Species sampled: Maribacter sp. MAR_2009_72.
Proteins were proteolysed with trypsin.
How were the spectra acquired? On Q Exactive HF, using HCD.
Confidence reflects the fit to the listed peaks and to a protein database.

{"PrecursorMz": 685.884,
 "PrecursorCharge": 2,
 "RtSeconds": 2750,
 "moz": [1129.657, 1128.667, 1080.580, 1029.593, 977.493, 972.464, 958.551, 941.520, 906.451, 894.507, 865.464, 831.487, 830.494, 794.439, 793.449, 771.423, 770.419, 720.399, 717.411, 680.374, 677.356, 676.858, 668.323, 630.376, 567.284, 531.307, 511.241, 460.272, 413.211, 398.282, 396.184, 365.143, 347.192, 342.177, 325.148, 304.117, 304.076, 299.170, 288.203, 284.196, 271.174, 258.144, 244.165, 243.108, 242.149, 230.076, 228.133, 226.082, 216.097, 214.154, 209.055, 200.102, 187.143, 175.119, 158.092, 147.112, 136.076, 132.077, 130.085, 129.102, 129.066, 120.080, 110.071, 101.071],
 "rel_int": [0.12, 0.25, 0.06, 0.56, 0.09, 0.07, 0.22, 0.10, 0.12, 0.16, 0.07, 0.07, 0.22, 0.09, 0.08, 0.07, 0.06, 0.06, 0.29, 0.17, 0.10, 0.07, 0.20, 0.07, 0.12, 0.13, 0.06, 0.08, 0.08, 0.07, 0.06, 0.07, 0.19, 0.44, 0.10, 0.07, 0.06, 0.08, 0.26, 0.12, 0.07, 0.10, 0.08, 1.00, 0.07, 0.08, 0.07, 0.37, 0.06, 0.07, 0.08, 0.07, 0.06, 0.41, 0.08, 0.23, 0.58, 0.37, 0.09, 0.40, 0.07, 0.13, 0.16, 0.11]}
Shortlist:
* NQVAQLSVAIAEK (0.99)
Modifications: none; Elemental formula: C59H103N17O20; Intensity explained: 55%; Backbone bonds with an ion: 10 of 12; Measured neutral mass: 1369.753 Da; Stretches of unproven order: N1-Q2, A11-E12
Ions assigned: 243.108 = b_2; 1029.593 = y_10; 342.177 = b_3; 129.102 = y_1-18; 226.082 = b_2-17; 717.411 = y_7; 1128.667 = y_11; 147.112 = y_1; 958.551 = y_9; 830.494 = y_8; 347.192 = y_3; 531.307 = y_5; 284.196 = internal-VAI; 101.071 = Imm-Q; 325.148 = b_3-17; 941.520 = y_9-17; 258.144 = y_2-18; 130.085 = y_1-17; 413.211 = b_4; 460.272 = y_4; 299.170 = internal-QVA; 630.376 = y_6; 214.154 = internal-QL-28; 200.102 = internal-AQ; 228.133 = internal-QV; 242.149 = internal-QL; 396.184 = b_4-17
Probable second peptide in the scan: AGYGQTILTGYAR, 2+, precursor 685.86. Ions: 129.066 = b_2; 175.119 = y_1; 567.284 = y_5; 680.374 = y_6; 793.449 = y_7; 894.507 = y_8